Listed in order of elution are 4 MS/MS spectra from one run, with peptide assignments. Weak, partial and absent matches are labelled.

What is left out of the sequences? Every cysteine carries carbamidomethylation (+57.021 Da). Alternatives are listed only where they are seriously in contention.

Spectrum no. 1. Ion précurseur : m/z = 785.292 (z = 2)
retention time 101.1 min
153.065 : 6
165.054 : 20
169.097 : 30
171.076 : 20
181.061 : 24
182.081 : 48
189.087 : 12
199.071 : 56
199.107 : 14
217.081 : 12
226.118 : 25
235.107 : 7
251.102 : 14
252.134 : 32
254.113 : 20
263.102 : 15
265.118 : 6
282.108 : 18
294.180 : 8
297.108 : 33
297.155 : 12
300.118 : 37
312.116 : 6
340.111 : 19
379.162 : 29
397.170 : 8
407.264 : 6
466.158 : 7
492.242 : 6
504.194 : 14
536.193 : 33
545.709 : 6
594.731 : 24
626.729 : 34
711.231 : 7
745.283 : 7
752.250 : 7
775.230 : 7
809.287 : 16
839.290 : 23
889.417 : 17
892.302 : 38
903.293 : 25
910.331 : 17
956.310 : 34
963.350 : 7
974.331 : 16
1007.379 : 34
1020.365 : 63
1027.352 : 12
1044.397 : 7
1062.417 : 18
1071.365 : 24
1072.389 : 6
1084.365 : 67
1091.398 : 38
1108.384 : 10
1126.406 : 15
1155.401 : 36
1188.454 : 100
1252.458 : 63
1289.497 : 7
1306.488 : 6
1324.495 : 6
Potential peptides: unassigned

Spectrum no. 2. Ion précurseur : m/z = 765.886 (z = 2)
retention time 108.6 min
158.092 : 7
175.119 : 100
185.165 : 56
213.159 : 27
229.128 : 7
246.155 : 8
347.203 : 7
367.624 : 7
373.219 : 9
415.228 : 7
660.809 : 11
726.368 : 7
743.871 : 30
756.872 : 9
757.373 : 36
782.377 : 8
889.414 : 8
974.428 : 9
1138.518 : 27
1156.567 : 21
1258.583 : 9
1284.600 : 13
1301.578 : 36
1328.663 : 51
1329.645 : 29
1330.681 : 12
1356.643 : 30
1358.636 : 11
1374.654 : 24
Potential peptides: no confident match

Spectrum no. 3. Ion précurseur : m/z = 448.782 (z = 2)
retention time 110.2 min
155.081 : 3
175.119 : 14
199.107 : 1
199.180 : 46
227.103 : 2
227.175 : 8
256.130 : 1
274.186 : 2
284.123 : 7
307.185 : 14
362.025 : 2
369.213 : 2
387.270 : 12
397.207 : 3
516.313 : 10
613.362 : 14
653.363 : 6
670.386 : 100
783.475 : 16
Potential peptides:
* LLGPELVR (very high, 99%)
PTMs: none | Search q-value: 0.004
Fragment matches:
| m/z | ion |
|---|---|
| 175.119 | y1 |
| 274.186 | y2 |
| 387.270 | y3 |
| 516.313 | y4 |
| 613.362 | y5 |
| 307.185 | y5^2 |
| 670.386 | y6 |
| 783.475 | y7 |
| 227.175 | b2 |
| 653.363 | y6-NH3 |
| 199.180 | a2 |
| 155.081 | internal GP |
| 199.107 | internal PE-CO |
| 227.103 | internal PE |
| 284.123 | internal GPE |
| 397.207 | internal LGPE |

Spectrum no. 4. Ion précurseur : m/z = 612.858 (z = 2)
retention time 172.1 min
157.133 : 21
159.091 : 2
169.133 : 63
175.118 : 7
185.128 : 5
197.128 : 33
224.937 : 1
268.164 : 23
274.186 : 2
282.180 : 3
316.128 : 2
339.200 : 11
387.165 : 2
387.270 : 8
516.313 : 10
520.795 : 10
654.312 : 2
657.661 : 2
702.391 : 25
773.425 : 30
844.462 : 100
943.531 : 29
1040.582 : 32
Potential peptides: unknown

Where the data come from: Hand-picked colonies rinsed in filtered seawater, collected on 0.2 µm filters and flash frozen; SDS protein extraction, tube-gel trypsin digestion; 4 h C18 nanoLC gradient on a Q Exactive HF, MS1 m/z 380-1280, data-dependent acquisition. Sample details: organism: Trichodesmium; material: colonies of mixed morphology; setting: open ocean surface, subtropical Atlantic; extract: SDS protein extract, tryptic digest. enzyme=trypsin. Measured on Q Exactive HF.